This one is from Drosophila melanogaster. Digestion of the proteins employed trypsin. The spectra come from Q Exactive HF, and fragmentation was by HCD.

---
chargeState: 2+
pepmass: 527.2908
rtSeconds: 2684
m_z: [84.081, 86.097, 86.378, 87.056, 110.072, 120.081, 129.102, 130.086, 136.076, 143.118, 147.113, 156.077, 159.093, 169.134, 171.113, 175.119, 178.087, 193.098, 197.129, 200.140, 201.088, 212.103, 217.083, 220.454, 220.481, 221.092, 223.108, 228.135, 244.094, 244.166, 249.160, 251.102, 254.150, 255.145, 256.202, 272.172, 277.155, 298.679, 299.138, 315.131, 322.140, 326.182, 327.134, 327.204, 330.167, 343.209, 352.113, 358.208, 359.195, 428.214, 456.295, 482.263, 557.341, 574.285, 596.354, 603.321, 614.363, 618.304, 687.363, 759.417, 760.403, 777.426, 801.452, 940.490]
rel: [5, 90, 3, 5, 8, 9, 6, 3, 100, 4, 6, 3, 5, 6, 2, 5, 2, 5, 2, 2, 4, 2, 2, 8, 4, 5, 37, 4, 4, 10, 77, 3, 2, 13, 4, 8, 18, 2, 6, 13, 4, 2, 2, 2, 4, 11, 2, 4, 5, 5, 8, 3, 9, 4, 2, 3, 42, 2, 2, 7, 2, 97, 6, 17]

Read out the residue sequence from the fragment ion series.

Precursor m/z 527.2908 at 2+ works out to 1052.567 Da neutral mass.

y fragments, read from the C-terminus, starting with one water and one proton (19.018):
y1 175.119: +156.101 = R
y2 272.172: +97.053 = P
y3 343.209: +71.037 = A
y4 456.295: +113.086 = L/I
y5 557.341: +101.046 = T
y6 614.363: +57.022 = G
y7 777.426: +163.063 = Y
y8 940.490: +163.064 = Y
Subtracting the last y ion from MH+: 113.08 = L/I

The peptide IYYGTLAPR is the match, with a theoretical mass of 1052.565 Da. The ladders do not distinguish L from I.

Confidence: firm
Fragment annotation:
- 136.076: Y immonium
- 777.426: y7
- 86.097: L/I immonium
- 249.160: a2
- 614.363: y6
- 277.155: b2
- 940.490: y8
- 255.145: y2-NH3
- 343.209: y3
- 557.341: y5
- 272.172: y2
- 456.295: y4
- 759.417: y7-H2O
- 299.138: internal YY-CO
- 175.119: y1
- 193.098: internal YG-CO
- 221.092: internal YG
- 322.140: internal YGT
- 327.134: internal YY
- 596.354: y6-H2O
- 760.403: y7-NH3
- 326.182: y3-NH3
- 298.679: y6-H2O++